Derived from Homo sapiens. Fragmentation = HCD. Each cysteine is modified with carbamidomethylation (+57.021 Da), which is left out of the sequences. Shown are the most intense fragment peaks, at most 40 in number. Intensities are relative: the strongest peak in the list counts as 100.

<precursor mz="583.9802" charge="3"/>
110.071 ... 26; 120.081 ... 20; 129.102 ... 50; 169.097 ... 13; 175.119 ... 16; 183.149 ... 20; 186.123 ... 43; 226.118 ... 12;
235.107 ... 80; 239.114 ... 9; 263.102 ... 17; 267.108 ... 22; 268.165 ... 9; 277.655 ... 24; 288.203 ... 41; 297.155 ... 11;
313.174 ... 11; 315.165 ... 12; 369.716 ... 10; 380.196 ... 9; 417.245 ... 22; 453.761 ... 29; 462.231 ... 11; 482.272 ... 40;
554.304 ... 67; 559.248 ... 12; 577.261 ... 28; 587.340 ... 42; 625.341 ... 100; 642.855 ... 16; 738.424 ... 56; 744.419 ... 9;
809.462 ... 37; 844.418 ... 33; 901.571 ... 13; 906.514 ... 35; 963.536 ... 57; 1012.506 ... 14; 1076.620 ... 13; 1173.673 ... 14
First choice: DFGKEPLGPALAHELR
Est. probability: 99%
Alternatives: none in contention
Mods: none; Intensity explained: 92%; Source protein: Methanethiol oxidase (SELENBP1, Q13228); Order taken from the database: D1-F2, G3-E5
What each peak is: y1 at 175.12, y2 at 288.20, y3 at 417.25, y4 at 554.30, y4²⁺ at 277.66, y5 at 625.34, y5²⁺ at 313.17, y6 at 738.42, y6²⁺ at 369.72, y7 at 809.46, y8 at 906.51, y8²⁺ at 453.76, y9 at 963.54, y9²⁺ at 482.27, y10 at 1076.62, y11 at 1173.67, y11²⁺ at 587.34, y14²⁺ at 744.42, b2 at 263.10, b5 at 577.26, b8 at 844.42, b10 at 1012.51, y12-H2O²⁺ at 642.86, b5-H2O at 559.25, b9-H2O²⁺ at 462.23, a2 at 235.11, internal-PA at 169.10, internal-GK at 186.12, internal-GPA at 226.12, internal-HE-CO at 239.11, internal-HE at 267.11, internal-PLG at 268.17, internal-GKE-H2O at 297.16, internal-GKE at 315.17, Imm-H at 110.07, Imm-F at 120.08